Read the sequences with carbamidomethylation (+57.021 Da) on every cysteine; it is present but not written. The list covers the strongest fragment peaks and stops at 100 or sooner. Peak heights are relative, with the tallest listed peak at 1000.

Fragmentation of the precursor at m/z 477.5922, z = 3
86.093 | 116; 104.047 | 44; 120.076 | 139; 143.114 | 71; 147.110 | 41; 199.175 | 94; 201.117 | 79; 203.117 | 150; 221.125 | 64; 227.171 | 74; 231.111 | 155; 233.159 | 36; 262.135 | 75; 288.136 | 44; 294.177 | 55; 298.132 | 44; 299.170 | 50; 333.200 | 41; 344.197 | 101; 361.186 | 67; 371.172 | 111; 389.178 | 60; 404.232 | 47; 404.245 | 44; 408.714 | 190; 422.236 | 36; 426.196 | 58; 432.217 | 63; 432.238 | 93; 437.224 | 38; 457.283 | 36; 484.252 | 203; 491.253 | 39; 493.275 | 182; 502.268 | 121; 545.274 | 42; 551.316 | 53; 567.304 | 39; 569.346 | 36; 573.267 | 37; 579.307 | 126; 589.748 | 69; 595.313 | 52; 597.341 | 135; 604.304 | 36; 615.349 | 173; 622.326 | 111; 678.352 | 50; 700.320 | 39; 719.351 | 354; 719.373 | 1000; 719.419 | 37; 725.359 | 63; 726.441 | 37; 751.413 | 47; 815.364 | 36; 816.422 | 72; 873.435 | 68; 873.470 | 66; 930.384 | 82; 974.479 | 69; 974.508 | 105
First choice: MVIITGPPEAQFK
Certainty: very strong, 99%
Elemental formula: C66H107N15O18S
Theoretical neutral mass: 1429.7639 Da
Precursor mass error: -6.4 ppm
Intensity explained: 49%
Bonds covered: 11 of 12
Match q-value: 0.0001
Precursor neutral mass: 1429.755 Da
Order not shown by the fragments: M1-V2
Identified fragments: 86.093 L/I immonium, 147.110 y1, 203.117 a2, 231.111 b2, 294.177 y2, 344.197 b3, 408.714 y7^2, 422.236 y3, 426.196 int PEAQ, 437.224 y8^2, 457.283 b4, 493.275 y4, 573.267 int PEAQF, 597.341 b6-H2O, 604.304 y5-H2O, 615.349 b6, 622.326 y5, 719.373 y6, 816.422 y7, 873.435 y8, 974.479 y9

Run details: The sample under study is from Homo sapiens. Sample conditions: strain: 201B7 induced pluripotent stem cell line (passage 32); material: cell lysate tryptic digest. Protein digestion was performed with trypsin. The measurements were made on TripleTOF 5600.